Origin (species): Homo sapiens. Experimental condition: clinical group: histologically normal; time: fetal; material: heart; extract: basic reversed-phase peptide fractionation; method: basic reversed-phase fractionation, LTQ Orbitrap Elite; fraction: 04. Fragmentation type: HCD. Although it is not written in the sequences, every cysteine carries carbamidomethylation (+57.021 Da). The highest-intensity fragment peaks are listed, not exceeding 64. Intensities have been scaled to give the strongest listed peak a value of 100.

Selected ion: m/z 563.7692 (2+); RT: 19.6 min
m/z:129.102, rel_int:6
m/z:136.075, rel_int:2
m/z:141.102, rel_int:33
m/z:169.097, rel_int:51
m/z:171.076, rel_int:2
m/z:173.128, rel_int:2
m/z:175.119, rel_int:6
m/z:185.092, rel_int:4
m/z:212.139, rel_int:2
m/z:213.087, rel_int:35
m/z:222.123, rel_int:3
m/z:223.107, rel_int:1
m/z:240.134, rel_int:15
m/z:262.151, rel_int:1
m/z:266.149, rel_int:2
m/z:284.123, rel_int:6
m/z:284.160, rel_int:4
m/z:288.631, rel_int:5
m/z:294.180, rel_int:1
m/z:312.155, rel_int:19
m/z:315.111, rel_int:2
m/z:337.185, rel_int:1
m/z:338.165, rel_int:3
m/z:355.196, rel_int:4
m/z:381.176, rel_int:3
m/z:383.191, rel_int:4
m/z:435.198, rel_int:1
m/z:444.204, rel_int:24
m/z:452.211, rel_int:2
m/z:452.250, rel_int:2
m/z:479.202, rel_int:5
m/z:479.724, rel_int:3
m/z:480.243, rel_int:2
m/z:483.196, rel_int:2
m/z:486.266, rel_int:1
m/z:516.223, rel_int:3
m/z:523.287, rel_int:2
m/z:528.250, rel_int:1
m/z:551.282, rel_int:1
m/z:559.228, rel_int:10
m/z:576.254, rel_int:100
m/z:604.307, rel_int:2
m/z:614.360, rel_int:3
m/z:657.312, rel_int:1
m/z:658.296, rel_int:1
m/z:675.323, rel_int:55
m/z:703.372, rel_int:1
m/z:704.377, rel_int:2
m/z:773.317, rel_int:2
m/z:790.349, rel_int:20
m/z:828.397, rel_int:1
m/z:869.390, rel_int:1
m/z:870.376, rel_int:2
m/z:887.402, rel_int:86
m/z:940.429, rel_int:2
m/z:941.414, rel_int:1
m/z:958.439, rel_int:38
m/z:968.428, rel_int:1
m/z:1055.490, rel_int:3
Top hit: APAPDVPGCSR
Confidence: 99%
Modified residues: only the fixed ones; Chemical formula: C46H75N15O16S; Monoisotopic mass: 1125.5237 Da; Share of listed intensity explained: 93%; Protein: Laminin subunit beta-2 (LAMB2, P55268); Position in protein: 34-44; Precursor neutral mass: 1125.524 Da
Annotated peaks: 141.10 is a2, 169.10 is b2, 175.12 is y1, 185.09 is int(PD-CO), 212.14 is a3, 213.09 is int(PD), 222.12 is b3-H2O, 240.13 is b3, 262.15 is y2, 266.15 is int(PAP), 284.12 is int(APD), 288.63 is y5^2, 312.16 is int(PDV), 315.11 is int(PGC), 337.19 is b4, 338.17 is y6^2, 381.18 is int(PAPD), 383.19 is int(APDV), 435.20 is y8-H2O^2, 444.20 is y8^2, 452.21 is b5, 479.20 is y4, 479.72 is y9^2, 480.24 is int(PAPDV), 523.29 is a6, 528.25 is y10^2, 551.28 is b6, 559.23 is y5-NH3, 576.25 is y5, 657.31 is y6-H2O, 658.30 is y6-NH3, 675.32 is y6, 773.32 is y7-NH3, 790.35 is y7, 869.39 is y8-H2O, 870.38 is y8-NH3, 887.40 is y8, 940.43 is y9-H2O, 941.41 is y9-NH3, 958.44 is y9, 1055.49 is y10